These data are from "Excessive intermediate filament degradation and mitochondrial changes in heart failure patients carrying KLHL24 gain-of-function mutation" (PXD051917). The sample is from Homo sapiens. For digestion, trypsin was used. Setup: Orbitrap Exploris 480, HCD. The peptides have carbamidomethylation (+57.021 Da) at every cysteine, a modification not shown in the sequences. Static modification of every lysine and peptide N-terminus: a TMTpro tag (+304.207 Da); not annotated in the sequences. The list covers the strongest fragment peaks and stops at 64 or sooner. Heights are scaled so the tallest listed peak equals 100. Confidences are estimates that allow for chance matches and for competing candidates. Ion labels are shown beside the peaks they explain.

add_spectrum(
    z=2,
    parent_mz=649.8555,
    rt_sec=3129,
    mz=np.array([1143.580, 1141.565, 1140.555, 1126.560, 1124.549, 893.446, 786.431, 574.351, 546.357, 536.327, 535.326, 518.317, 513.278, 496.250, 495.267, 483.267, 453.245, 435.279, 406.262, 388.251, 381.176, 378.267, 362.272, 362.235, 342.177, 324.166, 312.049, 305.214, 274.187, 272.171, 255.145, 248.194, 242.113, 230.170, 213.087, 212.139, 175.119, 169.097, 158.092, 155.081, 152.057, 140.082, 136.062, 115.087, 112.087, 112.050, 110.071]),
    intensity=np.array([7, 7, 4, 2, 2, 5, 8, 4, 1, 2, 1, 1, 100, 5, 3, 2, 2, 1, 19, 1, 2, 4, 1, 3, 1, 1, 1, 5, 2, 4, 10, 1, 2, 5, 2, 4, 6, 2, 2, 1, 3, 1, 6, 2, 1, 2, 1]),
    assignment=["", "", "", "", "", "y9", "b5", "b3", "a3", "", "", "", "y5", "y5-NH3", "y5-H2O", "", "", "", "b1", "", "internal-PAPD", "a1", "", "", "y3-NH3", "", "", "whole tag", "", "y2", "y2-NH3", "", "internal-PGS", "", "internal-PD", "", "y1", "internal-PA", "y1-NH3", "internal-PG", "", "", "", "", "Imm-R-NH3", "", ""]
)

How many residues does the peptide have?
Number of residues: 10.

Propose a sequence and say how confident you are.
TPAPDPGSPR - 0.99

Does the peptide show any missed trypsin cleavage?
None present.